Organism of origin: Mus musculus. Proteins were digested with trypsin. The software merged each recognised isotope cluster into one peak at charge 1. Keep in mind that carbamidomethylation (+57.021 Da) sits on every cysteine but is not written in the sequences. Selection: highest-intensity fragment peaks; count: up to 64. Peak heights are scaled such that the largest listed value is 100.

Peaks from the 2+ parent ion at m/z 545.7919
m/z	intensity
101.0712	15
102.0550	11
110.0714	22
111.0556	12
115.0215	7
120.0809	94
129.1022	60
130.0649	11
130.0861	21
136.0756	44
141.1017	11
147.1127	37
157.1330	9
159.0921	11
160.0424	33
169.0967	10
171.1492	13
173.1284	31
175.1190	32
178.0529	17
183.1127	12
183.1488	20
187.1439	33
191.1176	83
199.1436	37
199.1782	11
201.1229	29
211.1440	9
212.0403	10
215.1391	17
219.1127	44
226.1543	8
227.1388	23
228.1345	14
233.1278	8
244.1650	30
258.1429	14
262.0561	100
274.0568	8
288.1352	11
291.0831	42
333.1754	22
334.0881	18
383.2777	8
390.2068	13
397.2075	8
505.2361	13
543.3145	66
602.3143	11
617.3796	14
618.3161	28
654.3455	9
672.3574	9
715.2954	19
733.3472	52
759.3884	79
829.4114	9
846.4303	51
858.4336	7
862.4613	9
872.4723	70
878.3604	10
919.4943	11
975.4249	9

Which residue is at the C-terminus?
K, lysine.

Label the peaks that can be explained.
imm(F) 120.0809, a2 191.1176, y7 759.3884, y8 872.4723, y5 543.3145, y1-H2O 129.1022, b2 219.1127, y1 147.1127, y3 333.1754, y1-NH3 130.0861, y2-H2O 258.1429, imm(E) 102.0550, y6 672.3574, y6-H2O 654.3455, int. EPIG 397.2075

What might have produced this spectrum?
AFLSEPIGEK
Estimated probability: 0.99

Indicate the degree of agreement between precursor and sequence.
The calculated m/z comes out at 545.7926, for an error of -1.3 ppm.